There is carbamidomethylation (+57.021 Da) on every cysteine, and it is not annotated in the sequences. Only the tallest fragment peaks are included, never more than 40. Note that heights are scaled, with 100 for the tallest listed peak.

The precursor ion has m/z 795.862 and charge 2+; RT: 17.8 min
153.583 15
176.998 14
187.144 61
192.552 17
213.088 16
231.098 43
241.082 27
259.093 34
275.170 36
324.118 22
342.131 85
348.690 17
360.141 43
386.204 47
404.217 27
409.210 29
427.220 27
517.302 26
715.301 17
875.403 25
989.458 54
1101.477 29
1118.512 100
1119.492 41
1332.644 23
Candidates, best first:
1. EETIENDQDIEQK, 99%
Matched intensity: 68%; Bonds covered: 8 of 12; Residues the ladder does not order: D7-D9, Q12-K13
Assigned peaks: a2 231.10 | b2-H2O 241.08 | b2 259.09 | y2 275.17 | b3-H2O 342.13 | b3 360.14 | y3-H2O 386.20 | y3 404.22 | y4 517.30 | y7 875.40 | y8 989.46 | y9-NH3 1101.48 | y9 1118.51 | y11 1332.64

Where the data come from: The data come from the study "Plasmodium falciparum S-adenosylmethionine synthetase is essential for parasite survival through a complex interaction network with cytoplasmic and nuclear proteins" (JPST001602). Sample details: organism: Plasmodium falciparum; strain: NF54; extract: streptavidin pull-down of biotinylated proteins; method: nanoLC-MS/MS Orbitrap Exploris 480 DDA positive mode. Protease for the digest: trypsin. Ion dissociation was performed by HCD.